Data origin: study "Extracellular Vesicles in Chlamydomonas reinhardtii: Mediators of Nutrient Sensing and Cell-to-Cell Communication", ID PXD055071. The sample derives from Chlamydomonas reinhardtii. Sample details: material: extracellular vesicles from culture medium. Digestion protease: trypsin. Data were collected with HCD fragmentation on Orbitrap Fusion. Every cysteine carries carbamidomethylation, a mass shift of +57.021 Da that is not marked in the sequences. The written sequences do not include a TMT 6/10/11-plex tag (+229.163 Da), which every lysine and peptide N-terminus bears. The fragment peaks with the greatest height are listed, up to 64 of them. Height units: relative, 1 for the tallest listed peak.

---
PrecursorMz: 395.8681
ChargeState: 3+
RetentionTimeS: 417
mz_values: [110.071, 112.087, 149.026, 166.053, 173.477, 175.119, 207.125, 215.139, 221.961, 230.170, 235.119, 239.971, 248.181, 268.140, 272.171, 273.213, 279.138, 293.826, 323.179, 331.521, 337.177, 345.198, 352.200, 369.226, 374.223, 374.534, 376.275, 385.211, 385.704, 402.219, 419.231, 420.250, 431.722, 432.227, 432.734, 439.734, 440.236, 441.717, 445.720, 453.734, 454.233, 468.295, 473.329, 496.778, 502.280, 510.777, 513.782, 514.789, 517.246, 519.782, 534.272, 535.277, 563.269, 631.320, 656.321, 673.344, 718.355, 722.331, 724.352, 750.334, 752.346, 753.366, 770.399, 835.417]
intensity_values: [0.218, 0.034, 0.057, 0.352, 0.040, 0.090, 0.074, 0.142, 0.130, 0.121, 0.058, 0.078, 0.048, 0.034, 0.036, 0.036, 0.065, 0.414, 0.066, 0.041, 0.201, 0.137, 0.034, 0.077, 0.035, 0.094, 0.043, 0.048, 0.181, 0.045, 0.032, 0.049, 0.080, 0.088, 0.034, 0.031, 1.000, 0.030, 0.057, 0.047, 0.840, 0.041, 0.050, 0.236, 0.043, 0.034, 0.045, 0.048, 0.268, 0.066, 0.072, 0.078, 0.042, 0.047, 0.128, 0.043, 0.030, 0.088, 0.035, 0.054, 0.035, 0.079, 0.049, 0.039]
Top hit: DGDRPHLM(+15.99) (prob. 0.99)
Matched intensity: 45% | Cleavages seen: 7 of 7 | Species: Chlamydomonas reinhardtii | Neutral mass: 1184.582 Da | Order not fixed by the main ion series: none
Marked peaks:
imm H 110.071
imm R-NH3 112.087
y1 166.053
y2-CH4SO 215.139
intact tag 230.170
y2 279.138
b4++ 337.177
b1 345.198
y3-CH4SO 352.200
a2 374.223
precursor-CH4SO+++ 374.534
b5++ 385.704
b2 402.219
b6-NH3++ 445.720
b6++ 454.233
b7++ 510.777
b3 517.246
b4-NH3 656.321
b4 673.344
b5-NH3 753.366
b5 770.399